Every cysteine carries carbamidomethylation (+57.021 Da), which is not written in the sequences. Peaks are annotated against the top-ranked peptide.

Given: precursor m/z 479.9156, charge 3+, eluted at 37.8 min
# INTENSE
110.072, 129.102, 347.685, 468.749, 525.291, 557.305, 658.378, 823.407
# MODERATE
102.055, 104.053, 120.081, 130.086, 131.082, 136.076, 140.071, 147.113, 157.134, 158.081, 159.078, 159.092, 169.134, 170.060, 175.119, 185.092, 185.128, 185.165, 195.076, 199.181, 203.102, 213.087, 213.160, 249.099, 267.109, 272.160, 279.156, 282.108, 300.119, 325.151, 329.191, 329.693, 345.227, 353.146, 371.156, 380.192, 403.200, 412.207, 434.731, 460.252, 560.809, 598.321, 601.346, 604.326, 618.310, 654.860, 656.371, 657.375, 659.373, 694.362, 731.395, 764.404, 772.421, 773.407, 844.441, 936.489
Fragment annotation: 175.119 (y1+ +R), 345.227 (y3+ +VA), 460.252 (y4+ +D), 557.305 (y5+ +P), 279.156 (y5++), 694.362 (y6+ +H), 347.685 (y6++), 823.407 (y7+ +E), 412.207 (y7++), 936.489 (y8+ +I), 468.749 (y8++), 525.291 (y9++ +I), 560.809 (y10++ +A), 604.326 (y11++ +S), 403.200 (y7-H2O++), 213.087 (b2-H2O+), 300.119 (b3-H2O+), 371.156 (b4-H2O+), 102.055 (a1+), 203.102 (a2+), 131.082 (internal SA-CO), 157.134 (internal AI-CO), 159.078 (internal SA), 185.128 (internal AI), 249.099 (internal EH-H2O), 267.109 (internal EH), 272.160 (internal SAI), 380.192 (internal IEH), 110.072 (H immonium)
Ranked matches:
1. ETSAIIEHPDVAR - 0.99
Modifications: none
Formula: C61H100N18O22
Theoretical neutral mass: 1436.7260 Da
Error: -0.7 ppm
Matched intensity: 56%
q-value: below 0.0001
Observed mass: 1436.725 Da
Order not shown by the fragments: E1-T2, V11-A12

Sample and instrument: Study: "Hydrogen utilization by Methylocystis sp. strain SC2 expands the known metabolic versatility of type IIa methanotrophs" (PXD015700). The sample comes from Methylocystis hydrogenophila. Experimental condition: strain: SC2; material: cells. Proteolysis was carried out with trypsin. These spectra were measured on Q Exactive.